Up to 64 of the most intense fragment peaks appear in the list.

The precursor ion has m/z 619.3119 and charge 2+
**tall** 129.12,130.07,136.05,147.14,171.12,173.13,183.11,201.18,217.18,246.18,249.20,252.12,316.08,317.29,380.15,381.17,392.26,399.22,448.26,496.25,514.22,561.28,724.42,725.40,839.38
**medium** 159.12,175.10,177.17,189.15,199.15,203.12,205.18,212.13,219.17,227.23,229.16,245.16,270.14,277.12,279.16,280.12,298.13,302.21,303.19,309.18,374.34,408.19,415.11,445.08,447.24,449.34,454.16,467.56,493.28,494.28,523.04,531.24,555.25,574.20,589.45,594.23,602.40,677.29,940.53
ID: (pyro)-QSVTDYLMAVK 0.99
Modified residues: cyclisation to pyroglutamate on the N-terminus
Chemical formula: C55H88N12O18S
Theoretical neutral mass: 1236.6060 Da
Matched intensity: 53%
Cleavages seen: 9 of 10
Measured neutral mass: 1236.609 Da
Residues the ladder does not order: Q1-S2
Annotation: 147.14 = y_1; 246.18 = y_2; 317.29 = y_3; 448.26 = y_4; 561.28 = y_5; 724.42 = y_6; 839.38 = y_7; 940.53 = y_8; 199.15 = b_2; 298.13 = b_3; 399.22 = b_4; 514.22 = b_5; 677.29 = b_6; 129.12 = y_1-H2O; 229.16 = y_2-NH3; 280.12 = b_3-H2O; 381.17 = b_4-H2O; 496.25 = b_5-H2O; 171.12 = a_2; 270.14 = a_3; 136.05 = imm(Y); 449.34 = y_4 isotope; 725.40 = y_6 isotope

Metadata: The sample was sourced from Mus musculus. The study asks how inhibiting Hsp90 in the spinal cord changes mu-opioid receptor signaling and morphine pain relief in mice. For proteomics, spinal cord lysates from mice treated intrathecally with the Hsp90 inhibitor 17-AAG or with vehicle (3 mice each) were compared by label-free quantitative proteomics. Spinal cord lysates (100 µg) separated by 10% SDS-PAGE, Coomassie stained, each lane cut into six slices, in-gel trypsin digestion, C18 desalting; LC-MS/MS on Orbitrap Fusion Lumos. Sample conditions: material: spinal cord lysate; extract: SDS-PAGE gel slice, in-gel trypsin digest. Instrument = Orbitrap Fusion Lumos. Fragment m/z values are accurate only to about 0.5.